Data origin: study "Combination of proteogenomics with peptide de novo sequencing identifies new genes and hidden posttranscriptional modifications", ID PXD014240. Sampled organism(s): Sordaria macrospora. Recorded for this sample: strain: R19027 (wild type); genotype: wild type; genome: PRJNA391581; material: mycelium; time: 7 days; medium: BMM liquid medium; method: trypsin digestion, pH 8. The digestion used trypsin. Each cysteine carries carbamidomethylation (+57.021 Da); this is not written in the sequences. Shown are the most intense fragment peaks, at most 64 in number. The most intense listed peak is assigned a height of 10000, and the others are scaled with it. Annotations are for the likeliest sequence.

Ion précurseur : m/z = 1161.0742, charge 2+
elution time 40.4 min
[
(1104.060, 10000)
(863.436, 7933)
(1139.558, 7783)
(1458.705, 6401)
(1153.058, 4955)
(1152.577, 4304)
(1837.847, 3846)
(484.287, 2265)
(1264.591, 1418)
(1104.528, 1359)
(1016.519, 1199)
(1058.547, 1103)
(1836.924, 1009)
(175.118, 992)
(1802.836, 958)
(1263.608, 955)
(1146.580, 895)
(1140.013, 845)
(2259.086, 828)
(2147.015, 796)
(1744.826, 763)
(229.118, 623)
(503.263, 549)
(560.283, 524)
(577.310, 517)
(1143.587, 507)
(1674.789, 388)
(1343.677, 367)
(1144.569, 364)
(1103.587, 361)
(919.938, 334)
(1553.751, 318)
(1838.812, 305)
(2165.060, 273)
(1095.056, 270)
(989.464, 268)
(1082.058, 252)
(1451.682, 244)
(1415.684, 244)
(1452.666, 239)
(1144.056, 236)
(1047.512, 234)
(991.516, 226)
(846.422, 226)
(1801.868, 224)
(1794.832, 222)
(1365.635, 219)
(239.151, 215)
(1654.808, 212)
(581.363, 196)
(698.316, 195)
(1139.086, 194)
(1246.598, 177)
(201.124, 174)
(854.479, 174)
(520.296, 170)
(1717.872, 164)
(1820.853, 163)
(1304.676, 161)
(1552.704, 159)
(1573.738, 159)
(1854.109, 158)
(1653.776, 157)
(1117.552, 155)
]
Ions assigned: 863.44 is y8; 1458.71 is b14; 1152.58 is precursor-NH3²⁺; 1837.85 is y18; 484.29 is b4; 1058.55 is b10; 175.12 is y1; 1263.61 is y12; 2147.02 is b21; 1744.83 is b17; 229.12 is b2; 503.26 is y4-NH3; 560.28 is y5-NH3; 577.31 is y5; 1343.68 is b13; 1095.06 is y21-NH3²⁺; 1451.68 is y14; 846.42 is y8-NH3; 1801.87 is b18; 201.12 is a2; 520.30 is y4; 1820.85 is y18-NH3; 1552.70 is y15; 1653.78 is y16
Top candidate: DLVRPSTTSTPSTDNTAGPTFR 98%
Chemical formula: C97H157N29O37
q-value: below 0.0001
Protein: Uncharacterized protein (SMACR_00206, A0A8S9A4A3)
Neutral mass: 2320.134 Da